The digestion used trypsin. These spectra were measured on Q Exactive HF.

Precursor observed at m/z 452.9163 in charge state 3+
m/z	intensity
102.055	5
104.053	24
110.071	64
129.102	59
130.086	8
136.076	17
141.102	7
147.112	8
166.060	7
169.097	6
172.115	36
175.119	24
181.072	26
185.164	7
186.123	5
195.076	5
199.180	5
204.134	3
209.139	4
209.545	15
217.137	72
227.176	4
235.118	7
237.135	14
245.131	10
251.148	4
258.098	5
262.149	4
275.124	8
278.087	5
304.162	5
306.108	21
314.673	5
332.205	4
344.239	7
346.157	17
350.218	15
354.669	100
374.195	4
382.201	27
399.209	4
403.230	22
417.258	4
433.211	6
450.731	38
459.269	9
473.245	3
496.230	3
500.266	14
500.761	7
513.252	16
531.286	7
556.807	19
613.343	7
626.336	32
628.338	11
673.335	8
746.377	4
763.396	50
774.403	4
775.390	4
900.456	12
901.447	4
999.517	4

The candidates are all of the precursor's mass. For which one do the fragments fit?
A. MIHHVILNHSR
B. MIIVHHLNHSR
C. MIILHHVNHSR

Select B (MIIVHHLNHSR).

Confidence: near certain
Explained peaks: 104.053 immonium M; 110.071 immonium H; 175.119 y1; 199.180 internal II-CO; 209.139 internal VH-CO; 217.137 a2; 227.176 internal II; 237.135 internal VH; 245.131 b2; 251.148 internal HL; 262.149 y2; 275.124 internal HH; 350.218 internal IVH; 374.195 internal VHH; 382.201 y6++; 399.209 y3; 450.731 y7++; 496.230 y4-NH3; 500.266 y8++; 513.252 y4; 556.807 y9++; 613.343 y10++; 626.336 y5; 763.396 y6; 900.456 y7; 999.517 y8